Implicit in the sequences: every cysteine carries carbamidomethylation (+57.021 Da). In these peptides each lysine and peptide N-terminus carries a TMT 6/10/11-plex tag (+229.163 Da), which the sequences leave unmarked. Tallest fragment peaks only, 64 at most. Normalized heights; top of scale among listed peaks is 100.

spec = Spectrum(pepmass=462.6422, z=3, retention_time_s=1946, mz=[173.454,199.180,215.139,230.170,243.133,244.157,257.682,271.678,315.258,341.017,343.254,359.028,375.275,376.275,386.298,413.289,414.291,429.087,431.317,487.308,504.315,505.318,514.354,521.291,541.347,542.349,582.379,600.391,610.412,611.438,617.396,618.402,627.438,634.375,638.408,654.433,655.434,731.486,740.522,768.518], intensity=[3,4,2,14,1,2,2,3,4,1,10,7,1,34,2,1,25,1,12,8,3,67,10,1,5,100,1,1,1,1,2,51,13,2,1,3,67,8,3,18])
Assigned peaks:
m/z 215.139: int(IE-28)
m/z 230.170: intact tag
m/z 243.133: int(IE)
m/z 244.157: y2-18^2
m/z 315.258: a1
m/z 343.254: b1
m/z 376.275: y1
m/z 386.298: a2
m/z 414.291: b2
m/z 487.308: y2-18
m/z 505.318: y2
m/z 514.354: a3
m/z 542.349: b3
m/z 600.391: y3-18
m/z 618.402: y3
m/z 627.438: a4
m/z 638.408: b4-17
m/z 655.434: b4
m/z 731.486: y4
m/z 740.522: a5
m/z 768.518: b5
Likeliest peptide: LAQLLIEK, more likely than not; or IAQLIIEK, less likely
Mass alone cannot separate the I and L versions.
Neutral mass: 1384.905 Da

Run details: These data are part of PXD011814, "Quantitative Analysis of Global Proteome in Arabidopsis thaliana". Derived from Arabidopsis thaliana. Recorded for this sample: material: seedling. Protease used: trypsin. Measured on Q Exactive (HCD).